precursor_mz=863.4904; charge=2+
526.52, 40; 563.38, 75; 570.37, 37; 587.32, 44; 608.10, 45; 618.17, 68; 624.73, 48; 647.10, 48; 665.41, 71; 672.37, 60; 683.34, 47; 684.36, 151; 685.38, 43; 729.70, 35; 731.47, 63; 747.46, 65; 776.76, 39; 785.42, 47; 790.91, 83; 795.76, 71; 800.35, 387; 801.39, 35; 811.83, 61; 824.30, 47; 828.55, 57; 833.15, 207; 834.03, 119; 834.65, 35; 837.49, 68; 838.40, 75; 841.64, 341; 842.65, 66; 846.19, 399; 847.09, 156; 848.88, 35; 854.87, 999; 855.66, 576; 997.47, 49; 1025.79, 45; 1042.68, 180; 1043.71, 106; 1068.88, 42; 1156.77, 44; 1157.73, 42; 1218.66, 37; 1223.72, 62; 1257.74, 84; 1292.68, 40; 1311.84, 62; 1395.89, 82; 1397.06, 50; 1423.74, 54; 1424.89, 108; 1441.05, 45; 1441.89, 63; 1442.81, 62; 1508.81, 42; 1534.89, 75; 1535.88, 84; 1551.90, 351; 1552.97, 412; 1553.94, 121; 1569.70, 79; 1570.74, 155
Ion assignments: prec-H2O²⁺ at 854.87 | b14 at 1551.90 | y9 at 1042.68 | b6 at 684.36 | y13-NH3 at 1424.89 | y9+i at 1043.71 | b14-NH3+i at 1535.88 | y11 at 1257.74 | a13 at 1395.89 | b14-NH3 at 1534.89 | y13 at 1441.89 | y13+i at 1442.81 | b11 at 1223.72 | y10 at 1156.77 | b6+i at 685.38 | b12-H2O at 1292.68 | b5 at 570.37
Ranked matches:
1. RQAITNPNTVQSIKR, 99%
Mods: none; Chemical formula: C72H128N26O23; Bond coverage: 6 of 14; Residues the ladder does not order: R1-Q2, A3-I4, P7-Q11, S12-K14

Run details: The sample analysed here came from Staphylococcus aureus subsp. aureus str. Newman. Experimental condition: strain: Newman; material: cells; medium: chemically defined medium without methionine; treatment: methionine addition after methionine deprivation; dose: 10 mM methionine; time: 60 min after methionine addition; method: Orbitrap Elite, label-free. Proteolysis: trypsin. Ion dissociation was performed by CID. Low-resolution MS/MS; allow 0.5 m/z on fragment masses.